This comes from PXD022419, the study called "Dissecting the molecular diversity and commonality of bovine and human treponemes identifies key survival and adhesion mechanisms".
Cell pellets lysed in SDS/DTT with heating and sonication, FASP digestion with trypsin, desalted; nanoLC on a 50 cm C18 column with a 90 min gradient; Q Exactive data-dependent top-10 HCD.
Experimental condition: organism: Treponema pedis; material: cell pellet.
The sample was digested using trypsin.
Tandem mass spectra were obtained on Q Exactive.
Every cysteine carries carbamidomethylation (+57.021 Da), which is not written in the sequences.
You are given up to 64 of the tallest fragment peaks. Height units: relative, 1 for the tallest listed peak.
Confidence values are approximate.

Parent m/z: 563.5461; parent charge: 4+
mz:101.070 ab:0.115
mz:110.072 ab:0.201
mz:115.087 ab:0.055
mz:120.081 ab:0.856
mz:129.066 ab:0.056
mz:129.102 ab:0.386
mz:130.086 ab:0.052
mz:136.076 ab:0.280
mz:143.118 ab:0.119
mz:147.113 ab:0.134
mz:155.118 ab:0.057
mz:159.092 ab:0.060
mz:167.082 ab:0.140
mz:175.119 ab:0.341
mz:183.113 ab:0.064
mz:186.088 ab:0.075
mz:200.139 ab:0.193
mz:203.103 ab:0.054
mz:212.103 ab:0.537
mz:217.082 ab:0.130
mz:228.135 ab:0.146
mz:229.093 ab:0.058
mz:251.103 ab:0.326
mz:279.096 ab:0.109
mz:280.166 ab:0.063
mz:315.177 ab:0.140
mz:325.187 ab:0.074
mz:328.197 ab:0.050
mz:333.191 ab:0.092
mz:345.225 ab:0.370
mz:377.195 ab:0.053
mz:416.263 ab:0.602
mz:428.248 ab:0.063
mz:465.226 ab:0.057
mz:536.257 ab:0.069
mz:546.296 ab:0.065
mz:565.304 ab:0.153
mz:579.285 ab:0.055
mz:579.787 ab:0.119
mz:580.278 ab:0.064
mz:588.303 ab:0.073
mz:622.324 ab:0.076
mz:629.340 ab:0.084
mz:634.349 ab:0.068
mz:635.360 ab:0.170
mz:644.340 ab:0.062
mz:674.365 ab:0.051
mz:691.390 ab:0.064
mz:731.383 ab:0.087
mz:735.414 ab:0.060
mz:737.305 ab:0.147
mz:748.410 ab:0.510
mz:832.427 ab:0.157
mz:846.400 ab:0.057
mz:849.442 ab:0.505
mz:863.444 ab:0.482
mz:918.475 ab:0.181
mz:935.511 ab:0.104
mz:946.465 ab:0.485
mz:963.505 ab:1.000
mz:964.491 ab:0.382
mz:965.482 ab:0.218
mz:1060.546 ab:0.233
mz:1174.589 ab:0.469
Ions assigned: 963.505 = b(9)+, 120.081 = immonium F, 416.263 = y(4)+, 212.103 = internal-NP, 748.410 = y(7)+, 849.442 = b(8)+, 946.465 = b(9)-NH3+, 863.444 = y(8)+, 1174.589 = b(11)+, 964.491 = y(9)+, 345.225 = y(3)+, 175.119 = y(1)+, 1060.546 = b(10)+, 110.072 = immonium H, 200.139 = b(2)+, 832.427 = b(8)-NH3+, 565.304 = b(5)+, 228.135 = internal-IN, 217.082 = internal-TD, 101.070 = immonium Q, 935.511 = a(9)+, 731.383 = y(7)-NH3+, 622.324 = b(6)+, 186.088 = internal-GQ, 325.187 = internal-PNI, 546.296 = y(5)-NH3+, 691.390 = y(6)+, 183.113 = b(2)-NH3+, 428.248 = b(4)+, 644.340 = b(12)++, 735.414 = b(7)+, 229.093 = internal-NN, 846.400 = y(8)-NH3+, 129.066 = internal-AG, 579.285 = b(11)-NH3++, 674.365 = y(6)-NH3+, 328.197 = y(3)-NH3+
Suggested sequence: KAIDHGINNPNITDGQFAGLR
Estimated confidence: 99%
Also possible: none
Chemical formula: C97H155N31O31
Backbone bonds with an ion: 16 of 20
From protein: 5'-nucleotidase (TPE_0395, S6A2R0)
Measured neutral mass: 2250.155 Da
Order not fixed by the main ion series: K1-A2, I3-D4, Q16-F17, G19-L20